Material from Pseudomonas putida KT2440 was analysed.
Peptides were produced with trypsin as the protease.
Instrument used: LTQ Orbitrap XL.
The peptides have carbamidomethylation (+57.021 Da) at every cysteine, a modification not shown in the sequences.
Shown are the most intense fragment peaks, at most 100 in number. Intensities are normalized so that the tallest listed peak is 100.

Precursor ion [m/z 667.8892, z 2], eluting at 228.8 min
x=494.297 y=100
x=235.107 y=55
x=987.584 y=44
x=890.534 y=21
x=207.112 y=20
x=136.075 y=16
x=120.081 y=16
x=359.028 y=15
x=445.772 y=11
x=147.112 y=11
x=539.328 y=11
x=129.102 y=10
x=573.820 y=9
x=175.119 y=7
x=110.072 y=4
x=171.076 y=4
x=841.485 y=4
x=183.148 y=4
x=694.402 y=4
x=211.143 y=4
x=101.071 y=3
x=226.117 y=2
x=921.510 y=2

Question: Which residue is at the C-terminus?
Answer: K = lysine.

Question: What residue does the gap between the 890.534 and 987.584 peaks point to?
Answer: Delta = 97.050; match: proline (P) (residue mass 97.053).

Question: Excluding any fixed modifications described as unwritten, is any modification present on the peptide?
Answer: No modification to report.

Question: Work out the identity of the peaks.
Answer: 147.11 [y1 +K], 494.30 [y4 +SFI], 694.40 [y6 +IS], 890.53 [y8 +PV], 445.77 [y8 2+], 987.58 [y9 +P], 235.11 [b2 +YA], 841.49 [b8], 129.10 [y1-H2O], 207.11 [a2], 183.15 [LP-CO internal], 211.14 [LP internal], 120.08 [imm. F], 136.08 [imm. Y]

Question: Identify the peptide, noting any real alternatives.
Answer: YALPPVISSFIK
Confidence: almost certain

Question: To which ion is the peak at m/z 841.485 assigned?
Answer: At m/z 841.485: b8, corresponding to the first 8 residues (YALPPVIS), charge 1+.

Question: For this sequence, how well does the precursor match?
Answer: -0.5 ppm, based on a calculated m/z of 667.8896.

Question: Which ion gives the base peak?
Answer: The peak at m/z 494.297 comes from y4, that is, the last 4 residues (SFIK), charge 1+.